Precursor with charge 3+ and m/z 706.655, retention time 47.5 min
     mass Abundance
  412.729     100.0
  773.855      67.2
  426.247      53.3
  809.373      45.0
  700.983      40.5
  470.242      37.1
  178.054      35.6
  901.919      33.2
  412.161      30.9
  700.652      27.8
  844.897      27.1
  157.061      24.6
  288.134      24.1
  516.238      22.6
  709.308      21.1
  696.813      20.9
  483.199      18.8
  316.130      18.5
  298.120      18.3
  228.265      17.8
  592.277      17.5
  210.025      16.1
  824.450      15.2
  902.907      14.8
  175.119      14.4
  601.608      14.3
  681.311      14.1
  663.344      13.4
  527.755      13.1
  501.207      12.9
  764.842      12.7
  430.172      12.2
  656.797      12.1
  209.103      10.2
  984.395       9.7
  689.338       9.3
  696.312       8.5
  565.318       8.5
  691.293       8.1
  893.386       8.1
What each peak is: 175.119 y1; 426.247 y4; 824.450 y8; 412.729 y8 2+; 470.242 y9 2+; 527.755 y10 2+; 592.277 y11 2+; 656.797 y12 2+; 773.855 y14 2+; 809.373 y15 2+; 844.897 y16 2+; 901.919 y17 2+; 601.608 y17 3+; 316.130 b2; 430.172 b3; 501.207 b4; 709.308 b6; 565.318 y5-NH3; 696.813 y13-NH3 2+; 764.842 y14-H2O 2+; 298.120 b2-H2O; 412.161 b3-H2O; 483.199 b4-H2O; 691.293 b6-H2O; 288.134 a2; 681.311 a6; 700.652 p-H2O 3+; 700.983 p-NH3 3+; 209.103 internal AH
Peptide call: EWNAAHPEEDDGGQRPPGR - secure, 99%
Monoisotopic mass: 2116.9311 Da
Bonds covered: 12 of 18
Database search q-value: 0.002
Cleavage: one end was not made by the enzyme

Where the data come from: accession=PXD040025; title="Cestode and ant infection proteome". The analysed material came from Temnothorax nylanderi. The peptides come from proteins digested with trypsin. Fragmentation by HCD; spectra measured on Q Exactive HF.